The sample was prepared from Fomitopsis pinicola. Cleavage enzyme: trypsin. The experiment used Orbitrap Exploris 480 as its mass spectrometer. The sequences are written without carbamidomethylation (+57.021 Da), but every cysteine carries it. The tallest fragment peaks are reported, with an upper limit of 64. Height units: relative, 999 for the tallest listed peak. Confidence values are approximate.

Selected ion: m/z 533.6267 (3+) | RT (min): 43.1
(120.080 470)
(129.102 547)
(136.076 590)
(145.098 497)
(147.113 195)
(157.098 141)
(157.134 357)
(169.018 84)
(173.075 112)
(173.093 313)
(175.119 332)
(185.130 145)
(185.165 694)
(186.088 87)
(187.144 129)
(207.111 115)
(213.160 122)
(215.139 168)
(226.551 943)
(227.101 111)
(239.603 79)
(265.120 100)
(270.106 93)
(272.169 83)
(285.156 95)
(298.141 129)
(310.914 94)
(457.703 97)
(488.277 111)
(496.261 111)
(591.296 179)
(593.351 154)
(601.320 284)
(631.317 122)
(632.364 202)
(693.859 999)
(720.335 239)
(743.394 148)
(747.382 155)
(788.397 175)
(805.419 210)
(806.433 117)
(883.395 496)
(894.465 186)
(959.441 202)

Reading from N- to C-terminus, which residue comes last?
Arginine, symbol R.

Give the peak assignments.
136.076 = Imm-Y, 175.119 = y1, 185.165 = a2, 186.088 = int GGA, 213.160 = b2, 285.156 = int VGGA, 298.141 = int APE, 488.277 = y8 2+, 593.351 = y4, 601.320 = y10 2+, 631.317 = int PDVYR, 693.859 = y13 2+, 743.394 = y14 2+, 788.397 = y6-NH3

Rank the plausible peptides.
{"LVGGAPEAVPDVYRR": "99%"}

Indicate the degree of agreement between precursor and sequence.
We calculate m/z 533.6265, so the error is +0.4 ppm.

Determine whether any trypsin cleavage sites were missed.
Cleavage was missed after R14, for a total of 1.

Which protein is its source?
Peptidase S9 prolyl oligopeptidase catalytic domain-containing protein (FOMPIDRAFT_1024913, S8DYX2, Fomitopsis schrenkii), residues 556 to 570.